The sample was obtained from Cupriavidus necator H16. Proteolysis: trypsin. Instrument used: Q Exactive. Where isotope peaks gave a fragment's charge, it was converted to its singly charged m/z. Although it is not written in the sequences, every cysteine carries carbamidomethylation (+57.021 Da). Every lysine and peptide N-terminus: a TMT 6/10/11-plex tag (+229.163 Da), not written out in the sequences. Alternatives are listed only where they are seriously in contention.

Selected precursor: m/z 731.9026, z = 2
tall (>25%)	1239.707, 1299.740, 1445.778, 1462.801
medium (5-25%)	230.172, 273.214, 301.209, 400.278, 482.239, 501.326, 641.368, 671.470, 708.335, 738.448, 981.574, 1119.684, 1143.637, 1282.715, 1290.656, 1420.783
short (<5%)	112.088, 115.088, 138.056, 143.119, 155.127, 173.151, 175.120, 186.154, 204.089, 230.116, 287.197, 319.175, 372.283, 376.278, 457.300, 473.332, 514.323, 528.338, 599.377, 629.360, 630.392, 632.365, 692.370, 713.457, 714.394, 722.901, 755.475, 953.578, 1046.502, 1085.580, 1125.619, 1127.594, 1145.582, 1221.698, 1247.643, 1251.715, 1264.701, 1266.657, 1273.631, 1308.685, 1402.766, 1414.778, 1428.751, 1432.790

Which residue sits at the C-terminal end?
Tyrosine, written Y.

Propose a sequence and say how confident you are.
AVQARPEGSRY
Estimated confidence: 99%

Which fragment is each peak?
112.088 [Imm-R-NH3] | 230.172 [whole tag] | 273.214 [a(1)] | 301.209 [b(1)] | 372.283 [a(2)] | 400.278 [b(2)] | 482.239 [y(4)] | 528.338 [b(3)] | 599.377 [b(4)] | 632.365 [b(10)-H2O^2+] | 641.368 [b(10)^2+] | 708.335 [y(6)] | 722.901 [p-H2O^2+] | 738.448 [b(5)-NH3] | 755.475 [b(5)] | 953.578 [a(7)] | 981.574 [b(7)] | 1046.502 [y(9)-NH3] | 1125.619 [b(9)] | 1145.582 [y(10)-NH3] | 1264.701 [b(10)-NH3] | 1462.801 [p]

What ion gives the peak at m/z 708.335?
The peak at m/z 708.335 belongs to y(6), i.e. the last 6 residues (PEGSRY), charge 1+.

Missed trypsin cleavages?
1, located after R10.